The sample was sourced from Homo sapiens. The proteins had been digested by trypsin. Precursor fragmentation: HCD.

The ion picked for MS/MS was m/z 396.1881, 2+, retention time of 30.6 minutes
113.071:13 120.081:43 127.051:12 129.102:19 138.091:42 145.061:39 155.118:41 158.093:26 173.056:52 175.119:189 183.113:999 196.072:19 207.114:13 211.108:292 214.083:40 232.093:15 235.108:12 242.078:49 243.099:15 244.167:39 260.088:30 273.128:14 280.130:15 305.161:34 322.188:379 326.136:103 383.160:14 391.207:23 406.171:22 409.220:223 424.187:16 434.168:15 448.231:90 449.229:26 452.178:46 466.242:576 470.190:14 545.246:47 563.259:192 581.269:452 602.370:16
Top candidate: (pyro)-QVDGSFR
Est. probability: 0.99
Elemental formula: C34H50N10O12; Intensity explained: 90%; Cleavages seen: 5 of 6; From protein: Phosphatidate phosphatase LPIN3 (LPIN3, Q9BQK8); Position in protein: 38-44; Measured neutral mass: 790.362 Da; Residues the ladder does not order: Q1-V2
What each peak is: 183.113 = a(2) | 466.242 = y(4) | 581.269 = y(5) | 322.188 = y(2) | 211.108 = b(2) | 409.220 = y(3) | 563.259 = y(5)-H2O | 175.119 = y(1) | 326.136 = b(3) | 448.231 = y(4)-H2O | 173.056 = int(DG) | 242.078 = int(DGS-H2O) | 452.178 = b(5)-H2O | 120.081 = immonium F | 145.061 = int(GS) | 305.161 = y(2)-NH3 | 260.088 = int(DGS) | 158.093 = y(1)-NH3 | 391.207 = y(3)-H2O | 383.160 = b(4) | 470.190 = b(5) | 207.114 = int(SF-CO) | 235.108 = int(SF) | 127.051 = int(GS-H2O)